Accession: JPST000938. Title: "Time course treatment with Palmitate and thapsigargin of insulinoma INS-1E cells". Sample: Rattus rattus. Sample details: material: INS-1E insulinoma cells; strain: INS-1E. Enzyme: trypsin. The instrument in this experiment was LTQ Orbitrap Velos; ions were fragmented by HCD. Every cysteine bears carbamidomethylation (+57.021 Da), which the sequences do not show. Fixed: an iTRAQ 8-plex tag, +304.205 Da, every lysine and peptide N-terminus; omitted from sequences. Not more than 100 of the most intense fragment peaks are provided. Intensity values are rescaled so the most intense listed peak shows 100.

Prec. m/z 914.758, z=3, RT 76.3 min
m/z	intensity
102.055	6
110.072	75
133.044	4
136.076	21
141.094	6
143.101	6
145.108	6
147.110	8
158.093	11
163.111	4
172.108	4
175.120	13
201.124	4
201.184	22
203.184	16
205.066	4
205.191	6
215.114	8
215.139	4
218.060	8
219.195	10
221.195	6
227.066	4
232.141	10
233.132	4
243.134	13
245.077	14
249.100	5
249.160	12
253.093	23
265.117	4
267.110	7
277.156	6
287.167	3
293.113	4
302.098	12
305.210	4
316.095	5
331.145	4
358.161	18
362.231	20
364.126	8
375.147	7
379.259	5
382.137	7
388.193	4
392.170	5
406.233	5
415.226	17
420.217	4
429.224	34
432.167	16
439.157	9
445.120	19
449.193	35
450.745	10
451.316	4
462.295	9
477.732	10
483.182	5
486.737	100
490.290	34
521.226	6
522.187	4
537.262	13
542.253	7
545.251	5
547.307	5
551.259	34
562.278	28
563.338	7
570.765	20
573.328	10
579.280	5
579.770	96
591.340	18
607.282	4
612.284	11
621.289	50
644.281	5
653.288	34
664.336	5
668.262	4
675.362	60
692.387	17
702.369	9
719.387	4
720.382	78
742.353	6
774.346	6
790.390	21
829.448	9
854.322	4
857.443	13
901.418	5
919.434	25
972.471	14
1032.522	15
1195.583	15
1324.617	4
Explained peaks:
- 486.737: b6²⁺
- 579.770: b8²⁺
- 720.382: b4
- 110.072: Imm-H
- 675.362: y6
- 449.193: y4
- 490.290: b2
- 551.259: b7²⁺
- 429.224: b5²⁺
- 653.288: b9²⁺
- 562.278: y5
- 919.434: y8
- 253.093: int HD
- 790.390: y7
- 136.076: Imm-Y
- 362.231: b1
- 570.765: b8-H2O²⁺
- 591.340: b3
- 358.161: int LED
- 692.387: a4
- 432.167: y4-NH3
- 1032.522: y9
- 1195.583: y10
- 245.077: int DE
- 972.471: b6
- 857.443: b5
- 243.134: int LE
- 175.120: y1
- 302.098: int DEG
- 249.160: int YL-CO
- 158.093: y1-NH3
- 573.328: b3-H2O
- 477.732: b6-H2O²⁺
- 232.141: y2
- 439.157: int HDEG
- 702.369: b4-H2O
- 462.295: a2
- 829.448: a5
- 215.114: y2-NH3
- 364.126: int EHD-H2O
- 218.060: int GC
- 375.147: y3-NH3
- 563.338: a3
- 542.253: b7-H2O²⁺
- 382.137: int EHD
- 267.110: int EH
- 521.226: int YLED
- 774.346: b11²⁺
- 277.156: int YL
- 102.055: Imm-E
- 901.418: y8-H2O
- 392.170: y3
- 644.281: b9-H2O²⁺
- 545.251: y5-NH3
- 249.100: int EH-H2O
- 483.182: int TEHD
- 420.217: b5-H2O²⁺
- 215.139: int LE-CO
- 133.044: Imm-C(cam)
- 205.066: int GM[+15.9949]
- 305.210: cleaved tag
- 331.145: int IGC
- 293.113: int EY
- 1324.617: y11
- 265.117: int EY-CO
- 227.066: int DE-H2O
Call: GQTEHDEGM[+15.9949]LEYLEDIIGCGR
ID confidence: firm
Also possible: none
Chemical formula: C107[13C]7H180N31[15N]O42S2
Calculated mass: 2741.2579 Da
Backbone bonds with an ion: 20 of 20
Order taken from the database: none